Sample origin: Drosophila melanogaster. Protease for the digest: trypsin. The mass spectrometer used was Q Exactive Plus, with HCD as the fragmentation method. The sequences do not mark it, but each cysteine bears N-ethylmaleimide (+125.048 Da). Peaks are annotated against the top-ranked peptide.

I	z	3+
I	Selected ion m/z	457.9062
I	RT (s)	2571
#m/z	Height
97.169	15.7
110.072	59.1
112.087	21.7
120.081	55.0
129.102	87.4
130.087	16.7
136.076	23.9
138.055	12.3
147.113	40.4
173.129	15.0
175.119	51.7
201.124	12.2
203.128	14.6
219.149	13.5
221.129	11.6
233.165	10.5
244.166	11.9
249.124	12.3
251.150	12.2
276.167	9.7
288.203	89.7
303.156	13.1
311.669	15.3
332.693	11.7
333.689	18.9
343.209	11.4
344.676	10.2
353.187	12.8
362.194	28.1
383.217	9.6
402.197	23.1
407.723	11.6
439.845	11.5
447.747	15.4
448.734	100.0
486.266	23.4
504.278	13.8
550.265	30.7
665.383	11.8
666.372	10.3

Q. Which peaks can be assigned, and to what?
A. 175.119 -> y1, 288.203 -> y2, 550.265 -> y4, 311.669 -> b5(2+), 362.194 -> b6(2+), 486.266 -> y4-64, 303.156 -> b5-17(2+), 353.187 -> b6-18(2+), 110.072 -> imm(H), 112.087 -> imm(R-17)

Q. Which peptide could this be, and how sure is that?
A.
1) KELHNTVM(ox)DLR - near certain

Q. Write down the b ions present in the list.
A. b5 and b6.

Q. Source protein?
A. Protein claret segregational (ncd, P20480), residues 336 to 346.

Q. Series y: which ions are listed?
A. y1, y2 and y4.